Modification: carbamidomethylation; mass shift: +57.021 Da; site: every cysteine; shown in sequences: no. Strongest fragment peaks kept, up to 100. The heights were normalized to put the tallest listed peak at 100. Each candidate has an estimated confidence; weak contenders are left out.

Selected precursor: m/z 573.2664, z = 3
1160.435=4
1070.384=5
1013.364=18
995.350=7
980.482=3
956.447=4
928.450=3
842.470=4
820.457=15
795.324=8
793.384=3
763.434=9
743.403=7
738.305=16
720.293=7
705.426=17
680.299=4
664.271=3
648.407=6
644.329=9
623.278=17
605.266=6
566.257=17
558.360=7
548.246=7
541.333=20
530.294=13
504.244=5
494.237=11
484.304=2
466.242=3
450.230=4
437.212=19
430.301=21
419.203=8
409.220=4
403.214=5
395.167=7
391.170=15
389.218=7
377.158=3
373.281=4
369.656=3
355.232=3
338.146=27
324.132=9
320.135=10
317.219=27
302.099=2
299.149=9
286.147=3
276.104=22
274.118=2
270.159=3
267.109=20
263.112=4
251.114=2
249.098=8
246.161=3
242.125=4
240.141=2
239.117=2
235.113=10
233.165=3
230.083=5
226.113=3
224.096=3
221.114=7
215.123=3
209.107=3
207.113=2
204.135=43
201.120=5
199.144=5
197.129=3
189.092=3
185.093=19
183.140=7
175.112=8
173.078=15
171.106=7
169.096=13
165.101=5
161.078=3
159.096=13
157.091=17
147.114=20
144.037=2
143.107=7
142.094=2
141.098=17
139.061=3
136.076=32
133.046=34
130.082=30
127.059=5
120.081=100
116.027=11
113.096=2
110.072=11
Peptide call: unassigned
Measured neutral mass: 1716.777 Da

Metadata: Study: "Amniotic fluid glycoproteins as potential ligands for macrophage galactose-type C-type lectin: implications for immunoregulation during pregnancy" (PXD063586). Sampled organism(s): Homo sapiens. The sample: material: amniotic fluid. The peptides result from digestion with trypsin. The instrument was Orbitrap Exploris 480.